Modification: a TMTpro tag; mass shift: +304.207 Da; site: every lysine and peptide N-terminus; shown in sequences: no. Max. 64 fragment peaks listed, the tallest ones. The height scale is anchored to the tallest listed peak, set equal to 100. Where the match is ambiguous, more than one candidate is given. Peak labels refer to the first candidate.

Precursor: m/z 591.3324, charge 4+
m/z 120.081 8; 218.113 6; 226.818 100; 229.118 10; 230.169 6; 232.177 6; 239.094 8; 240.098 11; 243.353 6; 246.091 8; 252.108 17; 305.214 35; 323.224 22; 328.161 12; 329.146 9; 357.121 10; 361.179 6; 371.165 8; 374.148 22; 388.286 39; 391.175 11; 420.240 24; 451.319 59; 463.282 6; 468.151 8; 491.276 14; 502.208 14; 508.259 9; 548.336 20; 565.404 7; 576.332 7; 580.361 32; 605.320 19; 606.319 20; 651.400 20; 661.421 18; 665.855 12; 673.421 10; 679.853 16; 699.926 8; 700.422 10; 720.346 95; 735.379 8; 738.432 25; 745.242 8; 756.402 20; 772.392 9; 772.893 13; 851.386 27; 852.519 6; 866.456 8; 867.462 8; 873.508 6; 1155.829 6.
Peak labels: y1 = 451.319; y2 = 580.361; y3 = 651.400; y4 = 738.432; y7^2 = 699.926; b1 = 420.240; b2 = 491.276; b3 = 605.320; b4 = 720.346; b5 = 851.386; b8^2 = 756.402; a2 = 463.282; int LDK = 661.421; tag ion = 305.214; y7^2 13C = 700.422
Matches:
#1 DANDMLDKLSAEK (prob. 0.99)
Mods: only the fixed ones
Formula: C83[13C]21H175N19[15N]6O33S
Explained intensity: 44%
Backbone bonds with an ion: 11 of 12
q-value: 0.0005
Observed mass: 2361.300 Da
Residues the ladder does not order: D7-K8

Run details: Enzymatic digestion was performed using trypsin. MS instrument: Orbitrap Fusion Lumos.